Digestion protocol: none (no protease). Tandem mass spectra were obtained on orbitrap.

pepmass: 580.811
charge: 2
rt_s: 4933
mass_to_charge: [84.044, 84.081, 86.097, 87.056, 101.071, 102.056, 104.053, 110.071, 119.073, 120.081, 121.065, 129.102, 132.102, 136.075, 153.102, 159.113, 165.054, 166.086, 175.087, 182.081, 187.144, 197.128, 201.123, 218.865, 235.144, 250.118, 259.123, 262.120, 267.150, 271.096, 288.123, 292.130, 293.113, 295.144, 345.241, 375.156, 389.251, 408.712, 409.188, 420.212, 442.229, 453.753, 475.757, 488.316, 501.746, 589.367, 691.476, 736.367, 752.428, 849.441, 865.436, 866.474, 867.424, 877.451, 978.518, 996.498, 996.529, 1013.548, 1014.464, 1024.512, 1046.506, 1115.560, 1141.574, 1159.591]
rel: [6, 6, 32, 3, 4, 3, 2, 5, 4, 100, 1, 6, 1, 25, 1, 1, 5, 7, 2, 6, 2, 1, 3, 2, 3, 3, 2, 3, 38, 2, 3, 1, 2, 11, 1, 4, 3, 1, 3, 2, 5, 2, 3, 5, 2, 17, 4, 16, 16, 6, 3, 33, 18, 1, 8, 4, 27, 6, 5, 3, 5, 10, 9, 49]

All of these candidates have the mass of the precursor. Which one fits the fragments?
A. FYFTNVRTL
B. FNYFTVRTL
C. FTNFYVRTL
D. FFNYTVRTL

Selected: D, FFNYTVRTL.

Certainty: very high, 99%
Assigned peaks: 86.097 (L/I immonium); 87.056 (N immonium); 120.081 (F immonium); 132.102 (y1); 136.075 (Y immonium); 201.123 (int(TV)); 262.120 (int(FN)); 267.150 (a2); 295.144 (b2); 389.251 (y3); 409.188 (b3); 488.316 (y4); 589.367 (y5); 752.428 (y6); 849.441 (y7-NH3); 866.474 (y7); 1013.548 (y8)